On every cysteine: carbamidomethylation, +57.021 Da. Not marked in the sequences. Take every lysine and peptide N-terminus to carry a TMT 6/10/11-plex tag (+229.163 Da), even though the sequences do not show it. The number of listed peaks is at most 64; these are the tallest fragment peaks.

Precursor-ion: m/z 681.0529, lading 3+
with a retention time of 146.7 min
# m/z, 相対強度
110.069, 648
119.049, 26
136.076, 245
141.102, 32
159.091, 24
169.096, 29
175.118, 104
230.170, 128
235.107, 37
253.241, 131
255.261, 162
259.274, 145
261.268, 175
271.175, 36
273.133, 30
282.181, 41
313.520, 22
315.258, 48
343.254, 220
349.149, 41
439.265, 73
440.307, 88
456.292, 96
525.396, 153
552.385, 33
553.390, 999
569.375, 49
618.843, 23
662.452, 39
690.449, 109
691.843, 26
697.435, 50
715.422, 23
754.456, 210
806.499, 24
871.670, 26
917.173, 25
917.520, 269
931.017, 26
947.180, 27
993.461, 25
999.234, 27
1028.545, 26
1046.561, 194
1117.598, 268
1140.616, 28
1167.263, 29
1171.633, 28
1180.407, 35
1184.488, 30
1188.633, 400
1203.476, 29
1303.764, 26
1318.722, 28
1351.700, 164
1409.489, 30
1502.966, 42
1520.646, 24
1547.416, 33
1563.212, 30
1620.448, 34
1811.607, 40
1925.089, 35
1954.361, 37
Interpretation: IPLHYAAEYGQLPALR
Estimated confidence: 0.99
PTMs: only the fixed ones
Precursor mass error: +0.5 ppm
Matched intensity: 76%
Backbone bonds with an ion: 13 of 15
Protein match: Uncharacterized protein (MGAL_10B005399, A0A8B6FD06)
Protein positions: 169-184
Peak labels: [(553.390, "b3"), (110.069, "immonium H"), (1188.633, "y11"), (917.520, "y8"), (1117.598, "y10"), (136.076, "immonium Y"), (343.254, "b1"), (754.456, "y7"), (1046.561, "y9"), (1351.700, "y12"), (525.396, "a3"), (230.170, "whole tag"), (690.449, "b4"), (175.118, "y1"), (456.292, "y4"), (440.307, "b2"), (439.265, "y4-NH3"), (697.435, "y6"), (569.375, "y5"), (315.258, "a1"), (349.149, "int YGQ"), (282.181, "int LPA"), (662.452, "a4"), (235.107, "int YA"), (271.175, "y2-NH3"), (141.102, "int PA-CO"), (169.096, "int PA"), (1028.545, "y9-H2O")]

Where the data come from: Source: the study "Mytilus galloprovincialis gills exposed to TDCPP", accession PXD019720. The origin of the sample is Mytilus galloprovincialis. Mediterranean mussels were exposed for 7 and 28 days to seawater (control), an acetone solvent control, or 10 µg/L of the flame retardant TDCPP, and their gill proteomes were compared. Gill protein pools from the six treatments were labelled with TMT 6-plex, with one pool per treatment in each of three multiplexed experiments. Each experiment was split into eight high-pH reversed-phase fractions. Conditions of this sample: run type: fraction series; material: gills; mixed conditions: control, solvent control (acetone) and TDCPP 10 µg/L at 7 and 28 days; extract: high pH reversed-phase peptide fraction; fraction: fraction 7. The sample was digested using trypsin. Instrument = LTQ Orbitrap Elite.